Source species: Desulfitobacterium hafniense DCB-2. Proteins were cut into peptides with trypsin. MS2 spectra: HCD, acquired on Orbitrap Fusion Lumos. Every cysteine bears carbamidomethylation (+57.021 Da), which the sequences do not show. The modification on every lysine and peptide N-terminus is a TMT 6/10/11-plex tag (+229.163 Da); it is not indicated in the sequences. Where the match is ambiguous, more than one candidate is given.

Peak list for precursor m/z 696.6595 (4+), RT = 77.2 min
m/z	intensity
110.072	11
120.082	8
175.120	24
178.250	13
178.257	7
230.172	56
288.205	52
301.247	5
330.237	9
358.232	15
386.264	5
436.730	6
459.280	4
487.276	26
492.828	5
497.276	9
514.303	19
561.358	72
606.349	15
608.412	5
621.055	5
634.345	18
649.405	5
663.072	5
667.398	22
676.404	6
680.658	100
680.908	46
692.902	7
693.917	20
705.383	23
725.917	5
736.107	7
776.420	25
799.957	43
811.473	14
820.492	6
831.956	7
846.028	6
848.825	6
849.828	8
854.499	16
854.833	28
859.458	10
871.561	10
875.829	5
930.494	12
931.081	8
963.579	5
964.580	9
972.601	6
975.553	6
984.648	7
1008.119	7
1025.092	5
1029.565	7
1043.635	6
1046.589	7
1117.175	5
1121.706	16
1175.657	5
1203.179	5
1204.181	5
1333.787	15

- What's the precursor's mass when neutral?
  (m/z − 1.00728) × 4 = 2782.609 Da.

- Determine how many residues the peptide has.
  Its length is 18 residues.

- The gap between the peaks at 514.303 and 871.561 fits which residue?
  Gap 357.258: lysine (K) with a TMT 6/10/11-plex tag, residue mass 357.258.

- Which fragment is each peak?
  y(1) +R at 175.120; y(2) +L at 288.205; y(4) +PE at 514.303; y(5) +K at 871.561; y(6) +L at 984.648; y(6) 2+ at 492.828; y(7) +H at 1121.706; y(7) 2+ at 561.358; y(9) +PD at 1333.787; y(9) 2+ at 667.398; y(10) 2+ +K at 846.028; y(12) 2+ +AV at 931.081; y(12) 3+ at 621.055; b(1) +Q at 358.232; b(2) +E at 487.276; b(3) +F at 634.345; b(4) +A at 705.383; b(5) +A at 776.420; b(9) 2+ at 725.917; b(11) 2+ +PD at 831.956; y(4)-NH3 at 497.276; b(6)-CH4SO at 859.458; b(7)-CH4SO at 930.494; b(8)-CH4SO at 1029.565; a(1) at 330.237; a(2) at 459.280; a(3) at 606.349; precursor-CH4SO 4+ at 680.658; internal HLK at 608.412; internal PDHLK at 820.492; imm. H at 110.072; imm. F at 120.082; whole tag at 230.172; precursor-CH4SO 4+ isotope at 680.908

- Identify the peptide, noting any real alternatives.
  QEFAAM(+15.99)AVKPDHLKPELR
Est. probability: 0.99
Alternative assignments: none close

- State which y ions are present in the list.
  y1, y2, y4, y5, y6, y7, y9, y10 and y12.

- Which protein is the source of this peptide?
  Dihydroxy-acid dehydratase (ilvD, B8FU95), residues 521 to 538.